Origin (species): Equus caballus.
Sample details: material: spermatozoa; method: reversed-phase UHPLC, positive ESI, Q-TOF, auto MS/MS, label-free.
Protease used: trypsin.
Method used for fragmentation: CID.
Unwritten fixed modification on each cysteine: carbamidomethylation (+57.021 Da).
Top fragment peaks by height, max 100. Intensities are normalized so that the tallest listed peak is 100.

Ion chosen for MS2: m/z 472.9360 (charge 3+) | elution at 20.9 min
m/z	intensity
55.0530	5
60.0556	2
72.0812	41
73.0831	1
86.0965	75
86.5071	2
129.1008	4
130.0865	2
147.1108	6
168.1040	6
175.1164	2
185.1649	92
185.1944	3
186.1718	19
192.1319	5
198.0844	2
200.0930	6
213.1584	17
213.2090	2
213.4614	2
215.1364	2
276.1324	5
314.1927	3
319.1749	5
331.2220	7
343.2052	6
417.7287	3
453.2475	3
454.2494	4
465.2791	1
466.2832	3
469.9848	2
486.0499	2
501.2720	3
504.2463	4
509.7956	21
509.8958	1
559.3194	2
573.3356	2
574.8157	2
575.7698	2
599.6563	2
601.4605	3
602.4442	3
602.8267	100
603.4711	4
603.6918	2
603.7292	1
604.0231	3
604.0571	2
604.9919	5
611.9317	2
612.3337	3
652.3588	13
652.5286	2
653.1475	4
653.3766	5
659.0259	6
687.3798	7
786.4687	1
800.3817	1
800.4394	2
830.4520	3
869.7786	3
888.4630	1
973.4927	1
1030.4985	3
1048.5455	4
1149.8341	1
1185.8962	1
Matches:
#1 LVGEIAFQLDRR, probability 70%
#2 IVGEIAFQLDRR, probability 25%
Peak labels for the first candidate:
602.8267 y10++
185.1649 a2
86.0965 immonium L/I
72.0812 immonium V
509.7956 y8++
213.1584 b2
652.3588 y11++
687.3798 y5
331.2220 y2
276.1324 internal-FQ
453.2475 y7++
417.7287 y6++
501.2720 y8-NH3++
314.1927 y2-NH3
559.3194 y4
175.1164 y1
888.4630 y7-NH3
73.0831 immonium V isotope